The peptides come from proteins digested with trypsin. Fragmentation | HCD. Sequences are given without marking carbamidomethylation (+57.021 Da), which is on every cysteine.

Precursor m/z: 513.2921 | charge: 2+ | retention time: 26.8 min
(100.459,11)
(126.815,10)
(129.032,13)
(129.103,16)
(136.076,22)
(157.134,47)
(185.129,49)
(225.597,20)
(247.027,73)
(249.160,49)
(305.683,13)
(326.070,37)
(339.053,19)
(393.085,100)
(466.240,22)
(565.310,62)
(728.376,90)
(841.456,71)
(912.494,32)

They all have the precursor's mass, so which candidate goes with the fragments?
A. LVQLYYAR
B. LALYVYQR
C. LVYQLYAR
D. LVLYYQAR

Which one? B, LALYVYQR. Number of matched b and y ions: 1 for A, 6 for B, 1 for C and 1 for D.

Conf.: 0.99
What each peak is: 466.240 is y3; 565.310 is y4; 728.376 is y5; 841.456 is y6; 912.494 is y7; 185.129 is b2; 157.134 is a2; 136.076 is Y immonium